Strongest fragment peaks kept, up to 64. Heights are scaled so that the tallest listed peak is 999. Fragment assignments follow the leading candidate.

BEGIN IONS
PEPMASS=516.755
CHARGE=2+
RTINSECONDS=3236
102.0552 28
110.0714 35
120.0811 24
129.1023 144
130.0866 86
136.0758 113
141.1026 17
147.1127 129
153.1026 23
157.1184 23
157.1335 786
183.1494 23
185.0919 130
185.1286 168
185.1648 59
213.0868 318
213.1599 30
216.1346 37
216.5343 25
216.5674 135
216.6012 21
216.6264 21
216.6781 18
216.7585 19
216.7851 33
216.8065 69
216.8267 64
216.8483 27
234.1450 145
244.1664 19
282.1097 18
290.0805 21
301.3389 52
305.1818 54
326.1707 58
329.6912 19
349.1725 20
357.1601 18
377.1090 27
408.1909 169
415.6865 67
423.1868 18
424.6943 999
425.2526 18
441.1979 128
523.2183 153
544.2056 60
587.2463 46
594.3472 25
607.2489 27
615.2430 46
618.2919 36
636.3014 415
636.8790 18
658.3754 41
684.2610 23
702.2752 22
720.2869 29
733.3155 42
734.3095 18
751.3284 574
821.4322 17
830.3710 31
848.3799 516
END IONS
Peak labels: 147.11 y1 +K; 234.15 y2 +S; 305.18 y3 +A; 408.19 y4 +C; 523.22 y5 +D; 636.30 y6 +L; 751.33 y7 +D; 848.38 y8 +P; 424.69 y8^2+; 185.13 b2 +AI; 129.10 y1-H2O; 130.09 y1-NH3; 216.13 y2-H2O; 618.29 y6-H2O; 733.32 y7-H2O; 830.37 y8-H2O; 415.69 y8-H2O^2+; 157.13 a2; 185.09 int PD-CO; 213.09 int PD; 290.08 int DCA; 326.17 int IPD; 441.20 int PDLD; 544.21 int PDLDC; 615.24 int PDLDCA
Sequence: AIPDLDCASK
Confidence in the match: 99%
Theoretical neutral mass: 1031.4957 Da | Share of listed intensity explained: 81% | Bond coverage: 8 of 9 | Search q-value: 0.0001 | Taxon: Mus musculus | Residues whose order the peaks leave open: A1-I2

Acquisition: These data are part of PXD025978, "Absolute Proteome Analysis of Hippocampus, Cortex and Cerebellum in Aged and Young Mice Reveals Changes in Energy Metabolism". The sample is from Mus musculus. Sample details: strain: C57BL/10J; extract: SDS lysate, MED FASP LysC and trypsin digest. The enzyme used for digestion was trypsin. Run on Q Exactive HF, fragmented with HCD.